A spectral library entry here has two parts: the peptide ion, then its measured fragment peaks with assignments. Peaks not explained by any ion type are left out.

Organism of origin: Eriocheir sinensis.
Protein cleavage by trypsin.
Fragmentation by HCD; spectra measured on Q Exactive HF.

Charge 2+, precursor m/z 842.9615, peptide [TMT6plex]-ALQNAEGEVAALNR
[
101.071 = 5 [Imm-Q]
102.055 = 6 [Imm-E]
112.087 = 10 [Imm-R-NH3]
158.092 = 11 [y1-NH3]
175.119 = 64 [y1]
185.128 = 4 [int AL]
187.071 = 6 [int EG]
230.170 = 100 [intact tag]
242.150 = 5 [int LQ]
272.135 = 23 [y2-NH3]
273.212 = 38 [a1]
289.162 = 11 [y2]
301.207 = 81 [b1]
385.220 = 5 [y3-NH3]
386.296 = 15 [a2]
402.245 = 8 [y3]
414.291 = 53 [b2]
473.282 = 8 [y4]
514.354 = 9 [a3]
542.350 = 37 [b3]
544.319 = 11 [y5]
628.397 = 6 [a4]
643.387 = 26 [y6]
656.392 = 25 [b4]
699.436 = 6 [a5]
727.429 = 20 [b5]
828.479 = 4 [a6]
829.452 = 36 [y8]
833.954 = 12 [precursor-H2O++]
834.450 = 53 [precursor-NH3++]
856.473 = 21 [b6]
913.492 = 6 [b7]
958.494 = 17 [y9]
1014.540 = 4 [a8]
1029.530 = 17 [y10]
1042.534 = 35 [b8]
1126.551 = 6 [y11-NH3]
1141.602 = 13 [b9]
1143.574 = 26 [y11]
1212.643 = 17 [b10]
1254.615 = 12 [y12-NH3]
1271.632 = 24 [y12]
1283.679 = 11 [b11]
1384.714 = 24 [y13]
1396.764 = 5 [b12]
]
Confidence: very strong, 99%